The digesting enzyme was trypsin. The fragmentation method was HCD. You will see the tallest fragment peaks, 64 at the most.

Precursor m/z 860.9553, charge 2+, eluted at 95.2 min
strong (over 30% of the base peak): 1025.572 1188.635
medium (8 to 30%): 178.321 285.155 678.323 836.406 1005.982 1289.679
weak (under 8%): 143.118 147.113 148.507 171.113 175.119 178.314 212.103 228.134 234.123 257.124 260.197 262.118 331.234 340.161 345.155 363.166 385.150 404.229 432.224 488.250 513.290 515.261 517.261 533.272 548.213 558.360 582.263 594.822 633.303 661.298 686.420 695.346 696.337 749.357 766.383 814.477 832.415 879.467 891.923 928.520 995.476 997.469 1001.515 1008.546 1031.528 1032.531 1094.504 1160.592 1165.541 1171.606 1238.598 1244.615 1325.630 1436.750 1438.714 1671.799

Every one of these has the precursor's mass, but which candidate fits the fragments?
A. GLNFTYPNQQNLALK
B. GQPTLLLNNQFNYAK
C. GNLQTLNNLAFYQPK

Answer: A
Looking at matched b and y ions, we get 18 for A, 1 for B and 3 for C.

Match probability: 99%
Peaks accounted for: y1 +K at 147.113 | y2 +L at 260.197 | y3 +A at 331.234 | y5 +NL at 558.360 | y6 +Q at 686.420 | y7 +Q at 814.477 | y8 +N at 928.520 | y9 +P at 1025.572 | y9^2+ at 513.290 | y10 +Y at 1188.635 | y10^2+ at 594.822 | y11 +T at 1289.679 | y12 +F at 1436.750 | b2 +GL at 171.113 | b3 +N at 285.155 | b4 +F at 432.224 | b5 +T at 533.272 | b6 +Y at 696.337 | y9-NH3 at 1008.546 | y10-NH3 at 1171.606 | b5-H2O at 515.261 | b6-H2O at 678.323 | a2 at 143.118 | a4 at 404.229 | PN internal at 212.103 | LN internal at 228.134 | NF-CO internal at 234.123 | QQ internal at 257.124 | NF internal at 262.118 | PNQ internal at 340.161 | NFT-H2O internal at 345.155 | NFT internal at 363.166 | PNQQN internal at 582.263 | PNQQNL internal at 695.346